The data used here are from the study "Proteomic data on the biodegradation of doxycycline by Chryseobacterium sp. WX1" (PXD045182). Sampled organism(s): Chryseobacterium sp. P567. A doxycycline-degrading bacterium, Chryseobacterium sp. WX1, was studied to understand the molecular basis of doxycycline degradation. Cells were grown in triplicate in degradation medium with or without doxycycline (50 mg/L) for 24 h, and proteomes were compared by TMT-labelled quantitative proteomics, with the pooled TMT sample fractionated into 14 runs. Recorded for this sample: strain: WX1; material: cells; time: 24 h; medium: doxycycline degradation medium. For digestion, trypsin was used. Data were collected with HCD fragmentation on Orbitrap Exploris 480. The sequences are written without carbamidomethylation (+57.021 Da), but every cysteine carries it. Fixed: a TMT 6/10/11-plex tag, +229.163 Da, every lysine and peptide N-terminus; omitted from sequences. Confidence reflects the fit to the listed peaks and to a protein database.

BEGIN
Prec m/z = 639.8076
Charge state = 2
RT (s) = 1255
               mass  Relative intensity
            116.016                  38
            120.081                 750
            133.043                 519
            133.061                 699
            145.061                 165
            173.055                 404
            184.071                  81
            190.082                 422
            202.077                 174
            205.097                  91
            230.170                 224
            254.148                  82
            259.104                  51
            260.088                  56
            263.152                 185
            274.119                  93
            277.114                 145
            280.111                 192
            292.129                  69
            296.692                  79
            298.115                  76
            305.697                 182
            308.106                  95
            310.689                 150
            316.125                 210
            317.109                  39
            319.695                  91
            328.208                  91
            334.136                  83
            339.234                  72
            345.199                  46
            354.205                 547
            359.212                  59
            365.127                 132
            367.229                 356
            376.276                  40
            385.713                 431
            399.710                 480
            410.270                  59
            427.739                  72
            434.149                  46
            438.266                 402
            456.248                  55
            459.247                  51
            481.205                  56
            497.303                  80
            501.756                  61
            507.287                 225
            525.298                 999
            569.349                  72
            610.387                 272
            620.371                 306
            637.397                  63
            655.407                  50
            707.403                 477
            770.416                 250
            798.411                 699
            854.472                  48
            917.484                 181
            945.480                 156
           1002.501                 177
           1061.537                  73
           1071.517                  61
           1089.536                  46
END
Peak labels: 133.061 = y_1, 190.082 = y_2, 277.114 = y_3, 334.136 = y_4, 481.205 = y_5, 367.229 = b_1, 438.266 = b_2, 525.298 = b_3, 798.411 = b_5, 399.710 = b_5++, 945.480 = b_6, 1002.501 = b_7, 501.756 = b_7++, 1089.536 = b_8, 173.055 = y_2-NH3, 259.104 = y_3-H2O, 260.088 = y_3-NH3, 316.125 = y_4-H2O, 317.109 = y_4-NH3, 507.287 = b_3-H2O, 620.371 = b_4-H2O, 1071.517 = b_8-H2O, 339.234 = a_1, 410.270 = a_2, 497.303 = a_3, 770.416 = a_5, 917.484 = a_6, 1061.537 = a_8, 145.061 = internal GS, 205.097 = internal FG, 274.119 = internal FGS-H2O, 280.111 = internal CF-CO, 292.129 = internal FGS, 308.106 = internal CF, 365.127 = internal CFG, 120.081 = imm(F), 133.043 = imm(C(cam)), 230.170 = intact tag
Likeliest peptide: HASICFGSGN (confident)
Modifications: only the fixed ones | Elemental formula: C51[13C]4H84N15[15N]O17S | Monoisotopic mass: 1277.6026 Da | Share of listed intensity explained: 72% | Backbone bonds with an ion: 8 of 9 | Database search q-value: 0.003 | Specificity: one end was not made by the enzyme | Stretches of unproven order: I4-C5